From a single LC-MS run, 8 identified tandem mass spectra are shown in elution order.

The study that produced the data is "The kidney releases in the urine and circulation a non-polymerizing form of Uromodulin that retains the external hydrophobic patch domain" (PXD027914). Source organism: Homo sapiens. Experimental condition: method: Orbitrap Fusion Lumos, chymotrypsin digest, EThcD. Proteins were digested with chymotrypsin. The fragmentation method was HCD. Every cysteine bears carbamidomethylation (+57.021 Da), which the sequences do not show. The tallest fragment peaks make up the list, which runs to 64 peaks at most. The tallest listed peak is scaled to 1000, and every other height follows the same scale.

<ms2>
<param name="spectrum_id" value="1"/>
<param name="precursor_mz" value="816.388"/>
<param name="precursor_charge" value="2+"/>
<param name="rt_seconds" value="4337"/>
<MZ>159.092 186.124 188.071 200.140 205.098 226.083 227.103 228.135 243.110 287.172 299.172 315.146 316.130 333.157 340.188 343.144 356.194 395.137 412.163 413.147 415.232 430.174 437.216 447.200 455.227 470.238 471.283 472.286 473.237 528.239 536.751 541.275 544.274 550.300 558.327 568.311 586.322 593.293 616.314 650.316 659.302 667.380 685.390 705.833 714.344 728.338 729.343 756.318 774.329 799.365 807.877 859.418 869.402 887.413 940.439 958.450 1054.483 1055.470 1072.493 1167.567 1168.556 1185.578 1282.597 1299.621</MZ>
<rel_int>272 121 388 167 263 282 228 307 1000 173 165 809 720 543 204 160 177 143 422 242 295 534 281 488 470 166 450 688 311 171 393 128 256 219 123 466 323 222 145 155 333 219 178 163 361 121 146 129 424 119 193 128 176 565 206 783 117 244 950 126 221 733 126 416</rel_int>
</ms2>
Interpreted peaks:
* 159.092 = immonium W
* 186.124 = GK internal
* 200.140 = NI-CO internal
* 205.098 = y1+
* 228.135 = NI internal
* 243.110 = NQ internal
* 287.172 = b3+
* 299.172 = LAN internal
* 315.146 = y2-H2O+
* 316.130 = y2-NH3+
* 333.157 = y2+
* 356.194 = INQ internal
* 415.232 = b4+
* 430.174 = y3-NH3+
* 447.200 = y3+
* 470.238 = NINQ internal
* 528.239 = b10-NH3++
* 536.751 = b10++
* 544.274 = b5+
* 593.293 = b11++
* 650.316 = b12++
* 659.302 = b6+
* 705.833 = b13-NH3++
* 714.344 = b13++
* 728.338 = y6-NH3+
* 756.318 = b7-H2O+
* 774.329 = b7+
* 807.877 = precursor-NH3++
* 859.418 = a8+
* 869.402 = b8-H2O+
* 887.413 = b8+
* 940.439 = b9-H2O+
* 958.450 = b9+
* 1054.483 = b10-H2O+
* 1055.470 = b10-NH3+
* 1072.493 = b10+
* 1167.567 = b11-H2O+
* 1168.556 = b11-NH3+
* 1185.578 = b11+
* 1282.597 = b12-NH3+
* 1299.621 = b12+
Interpretation: TGKQEDDLANINQW
P(correct): 99%
Molecular formula: C69H106N20O26
Theoretical neutral mass: 1630.7587 Da
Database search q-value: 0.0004

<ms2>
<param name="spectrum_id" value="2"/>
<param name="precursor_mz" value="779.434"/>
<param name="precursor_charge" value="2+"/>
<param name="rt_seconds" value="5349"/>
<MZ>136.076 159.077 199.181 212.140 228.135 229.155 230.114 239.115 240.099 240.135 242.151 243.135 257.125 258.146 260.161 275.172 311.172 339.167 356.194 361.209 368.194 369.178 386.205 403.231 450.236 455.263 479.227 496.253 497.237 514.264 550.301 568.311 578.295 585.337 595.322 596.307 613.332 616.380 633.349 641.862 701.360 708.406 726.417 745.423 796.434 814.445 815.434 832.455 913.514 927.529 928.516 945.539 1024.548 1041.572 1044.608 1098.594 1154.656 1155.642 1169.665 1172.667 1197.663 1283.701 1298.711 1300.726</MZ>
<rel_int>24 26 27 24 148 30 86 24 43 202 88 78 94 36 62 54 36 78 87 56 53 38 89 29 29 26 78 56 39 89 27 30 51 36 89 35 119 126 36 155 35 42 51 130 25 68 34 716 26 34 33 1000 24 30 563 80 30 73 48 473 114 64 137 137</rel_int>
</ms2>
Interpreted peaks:
* 159.077 = b2+
* 228.135 = VQ internal
* 230.114 = TQ internal
* 240.135 = b3-H2O+
* 242.151 = y2-H2O+
* 243.135 = y2-NH3+
* 257.125 = QQ internal
* 258.146 = b3+
* 260.161 = y2+
* 356.194 = VQQ internal
* 361.209 = y3+
* 368.194 = b4-H2O+
* 369.178 = b4-NH3+
* 386.205 = b4+
* 455.263 = VQQV internal
* 496.253 = b5-H2O+
* 497.237 = b5-NH3+
* 514.264 = b5+
* 585.337 = a6+
* 595.322 = b6-H2O+
* 596.307 = b6-NH3+
* 613.332 = b6+
* 616.380 = y5+
* 641.862 = y11-H2O++
* 708.406 = b7-H2O+
* 726.417 = b7+
* 745.423 = y6+
* 814.445 = y7-H2O+
* 815.434 = y7-NH3+
* 832.455 = y7+
* 927.529 = y8-H2O+
* 928.516 = y8-NH3+
* 945.539 = y8+
* 1044.608 = y9+
* 1098.594 = b10+
* 1154.656 = y10-H2O+
* 1155.642 = y10-NH3+
* 1169.665 = a11+
* 1172.667 = y10+
* 1197.663 = b11+
* 1283.701 = y11-NH3+
* 1298.711 = b12+
* 1300.726 = y11+
Interpretation: GTVQQVISERVTQL
P(correct): 99%
Molecular formula: C66H116N20O23
Theoretical neutral mass: 1556.8522 Da
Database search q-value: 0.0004

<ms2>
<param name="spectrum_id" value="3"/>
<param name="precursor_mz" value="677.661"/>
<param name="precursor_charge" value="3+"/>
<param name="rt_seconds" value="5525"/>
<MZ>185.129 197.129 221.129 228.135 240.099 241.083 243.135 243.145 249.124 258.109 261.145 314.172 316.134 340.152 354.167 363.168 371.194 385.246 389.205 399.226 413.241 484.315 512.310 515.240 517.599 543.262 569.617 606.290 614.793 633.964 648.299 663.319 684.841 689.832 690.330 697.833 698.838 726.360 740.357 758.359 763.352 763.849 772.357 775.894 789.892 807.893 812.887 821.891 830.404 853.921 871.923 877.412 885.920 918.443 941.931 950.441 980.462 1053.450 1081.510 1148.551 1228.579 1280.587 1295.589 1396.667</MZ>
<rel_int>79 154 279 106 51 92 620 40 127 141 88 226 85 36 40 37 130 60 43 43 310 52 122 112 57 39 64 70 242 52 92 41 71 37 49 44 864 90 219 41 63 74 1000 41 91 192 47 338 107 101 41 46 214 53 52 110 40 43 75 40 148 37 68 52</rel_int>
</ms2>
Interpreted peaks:
* 221.129 = a2+
* 228.135 = VQ internal
* 240.099 = QE-H2O internal
* 243.135 = y2-H2O+
* 243.145 = NK internal
* 249.124 = b2+
* 258.109 = QE internal
* 261.145 = y2+
* 316.134 = PAM[Oxidation] internal
* 363.168 = b3+
* 371.194 = y3-H2O+
* 389.205 = y3+
* 543.262 = PAM[Oxidation]VQ internal
* 606.290 = b5+
* 614.793 = b10++
* 684.841 = y11++
* 689.832 = b12-H2O++
* 690.330 = b12-NH3++
* 698.838 = b12++
* 763.352 = b13-H2O++
* 763.849 = b13-NH3++
* 772.357 = b13++
* 812.887 = b14-H2O++
* 821.891 = b14++
* 877.412 = b15-NH3++
* 885.920 = b15++
* 941.931 = b16-NH3++
* 950.441 = b16++
* 1081.510 = b9+
* 1228.579 = b10+
* 1396.667 = b12+
Interpretation: TFNKDGFRDFPAM[Oxidation]VQEL
P(correct): 99%
Molecular formula: C91H135N23O28S
Theoretical neutral mass: 2029.9568 Da
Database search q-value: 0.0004

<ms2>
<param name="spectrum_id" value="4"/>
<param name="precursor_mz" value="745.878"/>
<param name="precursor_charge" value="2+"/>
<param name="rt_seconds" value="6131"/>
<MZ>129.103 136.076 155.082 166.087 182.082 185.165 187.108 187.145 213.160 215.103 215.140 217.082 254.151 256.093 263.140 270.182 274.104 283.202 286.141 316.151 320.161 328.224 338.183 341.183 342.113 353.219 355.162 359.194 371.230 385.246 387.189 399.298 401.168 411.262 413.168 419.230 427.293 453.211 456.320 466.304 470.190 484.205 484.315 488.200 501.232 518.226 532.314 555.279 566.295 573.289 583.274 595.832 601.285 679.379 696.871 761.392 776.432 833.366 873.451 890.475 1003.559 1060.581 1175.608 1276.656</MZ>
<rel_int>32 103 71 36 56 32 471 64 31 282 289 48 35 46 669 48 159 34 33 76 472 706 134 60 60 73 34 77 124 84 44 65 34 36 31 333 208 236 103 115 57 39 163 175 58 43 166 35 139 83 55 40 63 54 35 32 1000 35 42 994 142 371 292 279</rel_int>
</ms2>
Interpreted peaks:
* 136.076 = immonium Y
* 182.082 = y1+
* 187.108 = a2+
* 215.103 = b2+
* 217.082 = TD internal
* 256.093 = TDG-H2O internal
* 274.104 = TDG internal
* 286.141 = DGI internal
* 316.151 = b3+
* 338.183 = y2+
* 387.189 = TDGI internal
* 413.168 = b4-H2O+
* 453.211 = y3+
* 470.190 = b5-H2O+
* 488.200 = b5+
* 566.295 = y4+
* 573.289 = a6+
* 583.274 = b6-H2O+
* 601.285 = b6+
* 679.379 = y5+
* 776.432 = y6+
* 873.451 = y7-NH3+
* 890.475 = y7+
* 1003.559 = y8+
* 1060.581 = y9+
* 1175.608 = y10+
* 1276.656 = y11+
Interpretation: DVTDGINPLIDRY
P(correct): 99%
Molecular formula: C65H103N17O23
Theoretical neutral mass: 1489.7413 Da
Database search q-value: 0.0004

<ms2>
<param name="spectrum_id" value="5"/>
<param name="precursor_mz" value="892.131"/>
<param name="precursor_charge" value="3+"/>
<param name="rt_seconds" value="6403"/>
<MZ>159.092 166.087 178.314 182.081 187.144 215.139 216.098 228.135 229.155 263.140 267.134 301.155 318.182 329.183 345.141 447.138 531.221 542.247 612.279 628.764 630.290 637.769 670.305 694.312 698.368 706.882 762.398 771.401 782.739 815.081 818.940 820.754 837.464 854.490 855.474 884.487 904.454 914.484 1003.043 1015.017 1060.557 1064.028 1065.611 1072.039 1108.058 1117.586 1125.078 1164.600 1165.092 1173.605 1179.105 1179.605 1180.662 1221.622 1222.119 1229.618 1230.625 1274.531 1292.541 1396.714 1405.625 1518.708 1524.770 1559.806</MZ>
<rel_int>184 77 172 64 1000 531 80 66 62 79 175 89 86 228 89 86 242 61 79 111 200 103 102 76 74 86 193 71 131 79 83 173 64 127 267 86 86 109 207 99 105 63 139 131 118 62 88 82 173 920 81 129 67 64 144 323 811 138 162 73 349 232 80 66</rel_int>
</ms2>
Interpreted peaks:
* 159.092 = immonium W
* 187.144 = a2+
* 215.139 = b2+
* 228.135 = IN internal
* 318.182 = y2+
* 329.183 = b3+
* 670.305 = b6+
* 771.401 = y13-H2O++
* 782.739 = y20+++
* 820.754 = y21+++
* 904.454 = y7+
* 1003.043 = y17++
* 1060.557 = y18++
* 1125.078 = y19++
* 1164.600 = y20-H2O++
* 1165.092 = y20-NH3++
* 1173.605 = y20++
* 1179.105 = b21++
* 1179.605 = b21++ M+1
* 1221.622 = y21-H2O++
* 1222.119 = y21-NH3++
* 1229.618 = y10+
* 1230.625 = y21++
* 1559.806 = y13+
Interpretation: TINPEDGFIKTTKPLDREETAWL
P(correct): 90%
Molecular formula: C120H188N30O39
Theoretical neutral mass: 2673.3650 Da
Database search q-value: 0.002

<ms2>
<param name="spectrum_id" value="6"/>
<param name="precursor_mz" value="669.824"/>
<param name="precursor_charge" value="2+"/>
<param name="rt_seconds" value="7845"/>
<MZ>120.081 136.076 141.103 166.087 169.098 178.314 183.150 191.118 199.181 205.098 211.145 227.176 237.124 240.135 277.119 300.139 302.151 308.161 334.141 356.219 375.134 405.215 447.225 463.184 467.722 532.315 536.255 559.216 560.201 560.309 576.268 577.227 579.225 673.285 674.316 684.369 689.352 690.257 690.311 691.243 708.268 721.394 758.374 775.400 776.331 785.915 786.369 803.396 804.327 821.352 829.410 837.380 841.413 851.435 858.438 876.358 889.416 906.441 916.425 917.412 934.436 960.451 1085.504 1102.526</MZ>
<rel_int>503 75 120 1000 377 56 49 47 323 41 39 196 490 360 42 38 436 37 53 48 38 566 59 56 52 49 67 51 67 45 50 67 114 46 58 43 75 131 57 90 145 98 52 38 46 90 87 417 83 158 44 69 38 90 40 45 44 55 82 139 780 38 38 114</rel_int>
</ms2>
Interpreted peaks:
* 120.081 = immonium F
* 141.103 = PA-CO internal
* 166.087 = y1+
* 169.098 = PA internal
* 199.181 = a2+
* 205.098 = GF internal
* 227.176 = b2+
* 237.124 = y2+
* 240.135 = PAA internal
* 277.119 = FE internal
* 300.139 = MPA internal
* 308.161 = y3+
* 334.141 = EGF internal
* 356.219 = b3+
* 375.134 = ENM internal
* 405.215 = y4+
* 447.225 = IEGF internal
* 463.184 = EGFE internal
* 532.315 = a5+
* 536.255 = y5+
* 560.309 = b5+
* 689.352 = b6+
* 775.400 = a7+
* 786.369 = b7-NH3+
* 803.396 = b7+
* 906.441 = a8+
* 916.425 = b8-H2O+
* 917.412 = b8-NH3+
* 934.436 = b8+
* 1085.504 = b10-NH3+
* 1102.526 = b10+
Interpretation: IIEGFENMPAAF
P(correct): 99%
Molecular formula: C62H91N13O18S
Theoretical neutral mass: 1337.6326 Da
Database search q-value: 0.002

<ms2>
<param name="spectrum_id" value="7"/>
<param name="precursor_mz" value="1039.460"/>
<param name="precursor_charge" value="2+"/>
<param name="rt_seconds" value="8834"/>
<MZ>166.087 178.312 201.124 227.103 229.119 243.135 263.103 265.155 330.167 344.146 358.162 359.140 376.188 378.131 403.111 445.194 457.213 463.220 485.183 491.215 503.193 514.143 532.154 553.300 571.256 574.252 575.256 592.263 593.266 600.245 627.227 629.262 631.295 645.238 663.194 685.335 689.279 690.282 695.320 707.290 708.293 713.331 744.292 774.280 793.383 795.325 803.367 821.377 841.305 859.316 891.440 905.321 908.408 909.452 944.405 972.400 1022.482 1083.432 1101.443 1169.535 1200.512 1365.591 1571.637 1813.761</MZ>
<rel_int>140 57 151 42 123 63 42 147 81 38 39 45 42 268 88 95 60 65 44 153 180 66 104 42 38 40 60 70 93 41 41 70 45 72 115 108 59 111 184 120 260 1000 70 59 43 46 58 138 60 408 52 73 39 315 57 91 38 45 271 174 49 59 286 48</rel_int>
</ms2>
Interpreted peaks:
* 166.087 = y1+
* 265.155 = y2+
* 344.146 = DDI internal
* 358.162 = DIE internal
* 359.140 = b3+
* 376.188 = y3-H2O+
* 403.111 = GDDD internal
* 457.213 = PVME internal
* 485.183 = b5-H2O+
* 503.193 = b5+
* 553.300 = PTGSPI internal
* 600.245 = b6+
* 629.262 = PVMEGD internal
* 685.335 = a7+
* 695.320 = b7-H2O+
* 713.331 = b7+
* 891.440 = b9-H2O+
* 909.452 = b9+
* 1022.482 = b10-H2O+
* 1169.535 = b11+
* 1365.591 = y12+
* 1571.637 = b15+
* 1813.761 = b17+
Interpretation: CPTGSPIPVMEGDDDIEVF
P(correct): 99%
Molecular formula: C89H136N20O33S2
Theoretical neutral mass: 2076.9020 Da
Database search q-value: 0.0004

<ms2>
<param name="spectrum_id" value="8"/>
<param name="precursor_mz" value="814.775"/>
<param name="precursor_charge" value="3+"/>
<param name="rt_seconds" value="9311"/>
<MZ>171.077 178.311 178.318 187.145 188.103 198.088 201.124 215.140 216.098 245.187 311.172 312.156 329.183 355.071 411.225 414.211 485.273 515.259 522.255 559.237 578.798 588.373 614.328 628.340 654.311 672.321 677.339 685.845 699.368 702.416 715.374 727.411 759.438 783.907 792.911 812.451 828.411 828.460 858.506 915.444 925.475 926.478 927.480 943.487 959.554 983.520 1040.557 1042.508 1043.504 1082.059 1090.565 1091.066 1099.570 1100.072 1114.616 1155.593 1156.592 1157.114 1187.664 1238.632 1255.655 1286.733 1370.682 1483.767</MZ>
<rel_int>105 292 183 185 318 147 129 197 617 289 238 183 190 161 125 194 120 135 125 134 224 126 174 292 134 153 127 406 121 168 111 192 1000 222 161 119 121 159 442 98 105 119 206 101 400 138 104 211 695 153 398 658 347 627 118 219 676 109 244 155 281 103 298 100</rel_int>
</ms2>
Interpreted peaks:
* 187.145 = TI-CO internal
* 188.103 = a2+
* 198.088 = b2-H2O+
* 201.124 = TV internal
* 215.140 = TI internal
* 216.098 = b2+
* 245.187 = y2+
* 311.172 = b3-H2O+
* 312.156 = b3-NH3+
* 329.183 = b3+
* 414.211 = GNNK internal
* 485.273 = LKDQ internal
* 522.255 = b9++
* 559.237 = b5+
* 578.798 = b10++
* 588.373 = y5+
* 654.311 = b6-H2O+
* 672.321 = b6+
* 677.339 = b12-NH3++
* 685.845 = b12++
* 702.416 = y6+
* 759.438 = y7+
* 783.907 = b14-H2O++
* 792.911 = b14++
* 858.506 = y8+
* 915.444 = b8+
* 959.554 = y9+
* 1043.504 = b9+
* 1090.565 = b20-H2O++
* 1091.066 = b20-NH3++
* 1099.570 = b20++
* 1100.072 = b20++ M+1
* 1156.592 = b10+
* 1187.664 = y11+
* 1238.632 = b11-NH3+
* 1255.655 = b11+
* 1286.733 = y12+
* 1370.682 = b12+
* 1483.767 = b13+
Interpretation: NTIDDLKDQIVDLTVGNNKTLL
P(correct): 99%
Molecular formula: C105H180N28O38
Theoretical neutral mass: 2441.3013 Da
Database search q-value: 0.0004